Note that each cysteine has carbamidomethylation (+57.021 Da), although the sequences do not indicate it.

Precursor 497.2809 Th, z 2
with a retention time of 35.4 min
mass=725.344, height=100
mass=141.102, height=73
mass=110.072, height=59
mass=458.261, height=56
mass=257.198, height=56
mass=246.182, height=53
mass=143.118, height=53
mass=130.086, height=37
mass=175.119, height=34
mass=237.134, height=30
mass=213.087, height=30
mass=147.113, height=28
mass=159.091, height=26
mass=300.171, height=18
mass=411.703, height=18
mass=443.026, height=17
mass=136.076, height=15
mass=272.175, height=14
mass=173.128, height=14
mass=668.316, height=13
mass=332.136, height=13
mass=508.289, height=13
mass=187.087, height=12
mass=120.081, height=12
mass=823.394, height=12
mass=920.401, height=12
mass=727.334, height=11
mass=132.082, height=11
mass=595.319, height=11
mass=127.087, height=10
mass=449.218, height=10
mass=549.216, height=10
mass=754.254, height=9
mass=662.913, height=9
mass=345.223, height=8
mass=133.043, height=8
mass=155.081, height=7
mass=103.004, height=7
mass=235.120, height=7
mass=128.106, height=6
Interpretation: LWVHPDVK
ID confidence: 0.95
Modifications: none
Mass error: +2.9 ppm
Explained intensity: 33%
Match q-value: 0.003
From protein: Autotransporter domain-containing protein (HMPREF9195_01204, A0AA87NRW3)
Location: 75-82
Order taken from the database: L1-W2, P5-D6
Fragment assignments:
H immonium	110.072
y1-NH3	130.086
y1	147.113
W immonium	159.091
y2	246.182
a2	272.175
b2	300.171
internal VHPD	449.218
y4	458.261
y5	595.319

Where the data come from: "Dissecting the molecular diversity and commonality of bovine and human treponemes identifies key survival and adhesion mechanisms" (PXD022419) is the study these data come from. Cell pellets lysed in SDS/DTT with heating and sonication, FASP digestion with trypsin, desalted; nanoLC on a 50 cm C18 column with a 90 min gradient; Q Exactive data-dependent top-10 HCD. Protein cleavage by trypsin. Recorded on Q Exactive.